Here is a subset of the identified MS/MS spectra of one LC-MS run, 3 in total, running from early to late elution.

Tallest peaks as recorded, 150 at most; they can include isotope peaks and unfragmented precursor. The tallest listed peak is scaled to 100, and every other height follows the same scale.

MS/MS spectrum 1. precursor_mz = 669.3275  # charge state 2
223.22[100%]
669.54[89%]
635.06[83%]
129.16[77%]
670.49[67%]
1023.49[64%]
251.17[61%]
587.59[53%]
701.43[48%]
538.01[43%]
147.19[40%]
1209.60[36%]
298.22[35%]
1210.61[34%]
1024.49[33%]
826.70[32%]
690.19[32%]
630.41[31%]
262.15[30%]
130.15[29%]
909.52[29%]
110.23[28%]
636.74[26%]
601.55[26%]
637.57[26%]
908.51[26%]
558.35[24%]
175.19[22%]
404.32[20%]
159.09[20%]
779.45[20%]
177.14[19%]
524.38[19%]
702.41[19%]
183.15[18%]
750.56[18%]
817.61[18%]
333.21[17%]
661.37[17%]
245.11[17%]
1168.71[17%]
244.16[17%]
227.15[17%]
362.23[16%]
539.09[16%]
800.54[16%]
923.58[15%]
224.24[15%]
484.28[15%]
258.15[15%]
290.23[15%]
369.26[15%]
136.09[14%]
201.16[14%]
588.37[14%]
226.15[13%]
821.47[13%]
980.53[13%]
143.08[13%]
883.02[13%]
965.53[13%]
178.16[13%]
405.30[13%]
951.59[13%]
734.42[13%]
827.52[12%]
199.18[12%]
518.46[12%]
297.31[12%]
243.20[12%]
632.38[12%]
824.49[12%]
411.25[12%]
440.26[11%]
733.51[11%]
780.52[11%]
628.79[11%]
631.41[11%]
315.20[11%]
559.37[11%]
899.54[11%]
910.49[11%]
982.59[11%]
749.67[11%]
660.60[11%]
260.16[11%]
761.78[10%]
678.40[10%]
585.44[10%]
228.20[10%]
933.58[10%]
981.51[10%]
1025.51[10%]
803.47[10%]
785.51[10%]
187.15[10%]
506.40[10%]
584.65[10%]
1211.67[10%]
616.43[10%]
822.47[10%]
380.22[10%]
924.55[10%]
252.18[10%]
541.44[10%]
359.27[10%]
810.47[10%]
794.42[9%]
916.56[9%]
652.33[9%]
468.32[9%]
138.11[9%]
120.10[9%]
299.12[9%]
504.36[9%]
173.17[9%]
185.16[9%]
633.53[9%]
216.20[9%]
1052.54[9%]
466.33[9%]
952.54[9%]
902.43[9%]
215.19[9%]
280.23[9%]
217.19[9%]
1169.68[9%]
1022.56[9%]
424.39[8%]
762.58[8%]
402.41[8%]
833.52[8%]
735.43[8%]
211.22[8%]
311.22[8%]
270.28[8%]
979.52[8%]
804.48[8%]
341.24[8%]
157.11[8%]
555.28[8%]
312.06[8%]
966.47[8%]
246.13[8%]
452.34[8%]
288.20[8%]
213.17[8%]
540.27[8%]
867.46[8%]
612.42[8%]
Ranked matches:
1. KWDEFQVTER (confidence 90%)
Precursor mass error: -0.5 ppm | Precursor neutral mass: 1336.640 Da
Peak identities: 1023.49 (y8); 1209.60 (y9); 298.22 (b2-17); 1210.61 (y9 13C); 1024.49 (y8 13C); 908.51 (y7); 175.19 (y1); 159.09 (imm. W); 779.45 (y6); 632.38 (y5); 780.52 (y6 13C); 315.20 (b2); 660.60 (precursor-18^2); 933.58 (b7); 120.10 (imm. F); 504.36 (y4); 157.11 (y1-18)

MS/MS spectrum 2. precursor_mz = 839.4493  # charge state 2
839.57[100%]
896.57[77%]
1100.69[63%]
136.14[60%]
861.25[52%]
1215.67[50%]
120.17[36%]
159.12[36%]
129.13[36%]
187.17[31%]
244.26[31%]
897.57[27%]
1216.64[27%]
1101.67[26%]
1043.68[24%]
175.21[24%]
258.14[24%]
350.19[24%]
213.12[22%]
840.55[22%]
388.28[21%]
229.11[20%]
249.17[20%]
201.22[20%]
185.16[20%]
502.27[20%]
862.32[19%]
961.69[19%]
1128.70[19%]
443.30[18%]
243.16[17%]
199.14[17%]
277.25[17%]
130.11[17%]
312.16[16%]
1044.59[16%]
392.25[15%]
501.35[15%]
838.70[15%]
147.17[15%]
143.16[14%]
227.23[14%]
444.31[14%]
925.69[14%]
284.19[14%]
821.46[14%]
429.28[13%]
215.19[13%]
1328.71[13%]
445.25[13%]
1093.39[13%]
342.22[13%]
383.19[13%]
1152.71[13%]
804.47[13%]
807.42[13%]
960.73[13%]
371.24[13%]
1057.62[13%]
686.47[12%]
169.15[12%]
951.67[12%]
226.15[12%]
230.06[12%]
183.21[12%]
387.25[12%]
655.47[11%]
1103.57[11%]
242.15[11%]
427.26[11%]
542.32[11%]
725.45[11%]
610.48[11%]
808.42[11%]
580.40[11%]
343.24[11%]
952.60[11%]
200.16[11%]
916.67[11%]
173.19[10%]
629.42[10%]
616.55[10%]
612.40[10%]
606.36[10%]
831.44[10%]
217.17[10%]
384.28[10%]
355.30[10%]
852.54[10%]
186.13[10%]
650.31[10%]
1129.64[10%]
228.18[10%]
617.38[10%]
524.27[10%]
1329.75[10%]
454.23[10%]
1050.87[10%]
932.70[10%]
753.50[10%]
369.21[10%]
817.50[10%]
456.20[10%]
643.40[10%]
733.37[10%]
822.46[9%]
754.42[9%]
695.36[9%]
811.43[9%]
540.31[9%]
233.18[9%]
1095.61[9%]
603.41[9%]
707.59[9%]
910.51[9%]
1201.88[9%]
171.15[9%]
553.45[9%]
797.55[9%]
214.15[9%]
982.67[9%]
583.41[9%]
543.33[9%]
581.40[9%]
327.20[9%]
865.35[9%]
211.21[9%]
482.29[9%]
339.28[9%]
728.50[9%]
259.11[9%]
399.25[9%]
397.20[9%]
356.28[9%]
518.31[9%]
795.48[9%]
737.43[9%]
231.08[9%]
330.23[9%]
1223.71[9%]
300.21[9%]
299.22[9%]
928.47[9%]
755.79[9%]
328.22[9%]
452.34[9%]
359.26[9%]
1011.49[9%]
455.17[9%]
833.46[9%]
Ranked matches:
1. SVYLDGFGPLQIGGVR (confidence 98%)
Precursor mass error: -2.7 ppm | Source protein: Uncharacterized protein (A0A913X7I8) | Precursor neutral mass: 1676.884 Da
Peak identities: 896.57 (y9); 1100.69 (y11); 136.14 (imm. Y); 1215.67 (y12); 120.17 (imm. F); 159.12 (a2); 187.17 (b2); 897.57 (y9 13C); 1216.64 (y12 13C); 1101.67 (y11 13C); 1043.68 (y10); 175.21 (y1); 350.19 (b3); 388.28 (y4); 1044.59 (y10 13C); 501.35 (y5); 821.46 (b8-18); 1328.71 (y13); 371.24 (y4-17); 169.15 (b2-18); 725.45 (y7-17); 629.42 (y6); 612.40 (y6-17)

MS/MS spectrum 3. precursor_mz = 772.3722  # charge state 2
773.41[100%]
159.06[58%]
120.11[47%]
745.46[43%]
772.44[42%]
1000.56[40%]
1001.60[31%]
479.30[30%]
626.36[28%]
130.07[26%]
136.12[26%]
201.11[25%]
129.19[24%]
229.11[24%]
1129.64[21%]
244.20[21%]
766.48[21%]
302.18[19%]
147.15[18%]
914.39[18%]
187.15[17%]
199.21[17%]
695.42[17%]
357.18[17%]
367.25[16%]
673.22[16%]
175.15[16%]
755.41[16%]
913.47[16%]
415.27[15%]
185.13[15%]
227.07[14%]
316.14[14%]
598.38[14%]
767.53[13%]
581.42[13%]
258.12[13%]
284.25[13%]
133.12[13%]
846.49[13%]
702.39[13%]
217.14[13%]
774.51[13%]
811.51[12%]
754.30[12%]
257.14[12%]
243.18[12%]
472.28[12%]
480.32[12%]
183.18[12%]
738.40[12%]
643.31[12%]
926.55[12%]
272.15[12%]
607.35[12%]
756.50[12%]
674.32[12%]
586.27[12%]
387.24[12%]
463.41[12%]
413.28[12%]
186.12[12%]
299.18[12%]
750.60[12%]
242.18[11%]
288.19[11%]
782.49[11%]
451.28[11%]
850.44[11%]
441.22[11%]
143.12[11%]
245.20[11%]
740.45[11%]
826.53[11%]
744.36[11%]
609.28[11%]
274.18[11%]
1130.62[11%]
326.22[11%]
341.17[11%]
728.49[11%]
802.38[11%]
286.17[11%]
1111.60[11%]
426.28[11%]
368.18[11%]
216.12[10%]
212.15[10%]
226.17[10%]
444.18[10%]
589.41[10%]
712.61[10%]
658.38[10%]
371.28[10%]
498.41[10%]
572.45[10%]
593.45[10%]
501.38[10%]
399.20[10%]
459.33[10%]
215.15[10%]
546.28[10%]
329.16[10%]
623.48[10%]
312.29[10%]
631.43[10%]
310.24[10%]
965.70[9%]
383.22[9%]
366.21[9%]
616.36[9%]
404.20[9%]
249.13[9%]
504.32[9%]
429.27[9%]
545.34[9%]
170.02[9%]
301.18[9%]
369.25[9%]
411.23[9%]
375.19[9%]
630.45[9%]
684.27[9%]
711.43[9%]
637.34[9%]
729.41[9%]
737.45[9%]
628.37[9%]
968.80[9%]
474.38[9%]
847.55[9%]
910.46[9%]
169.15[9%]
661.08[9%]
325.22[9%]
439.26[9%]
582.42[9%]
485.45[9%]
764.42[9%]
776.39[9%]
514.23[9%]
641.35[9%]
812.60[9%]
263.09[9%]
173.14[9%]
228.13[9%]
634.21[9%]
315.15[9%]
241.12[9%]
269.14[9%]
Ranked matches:
1. LDWESFANTLGYK (confidence 99%)
Precursor mass error: -3.6 ppm | Source protein: beta-N-acetylhexosaminidase (A0A913Y0Q0) | Precursor neutral mass: 1542.730 Da
Peak identities: 159.06 (imm. W); 120.11 (imm. F); 1000.56 (y9); 1001.60 (y9 13C); 136.12 (imm. Y); 201.11 (a2); 129.19 (y1-18); 229.11 (b2); 1129.64 (y10); 766.48 (y7); 147.15 (y1); 695.42 (y6); 367.25 (y3); 913.47 (y8); 415.27 (b3); 767.53 (y7 13C); 581.42 (y5); 480.32 (y4); 387.24 (a3); 1130.62 (y10 13C); 310.24 (y2)

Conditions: The sample was taken from Exaiptasia diaphana. Experimental condition: material: host tissue fraction (symbionts removed). Protease: trypsin. MS/MS on Orbitrap Fusion Lumos, fragmentation by HCD. Fragment m/z values are accurate only to about 0.5.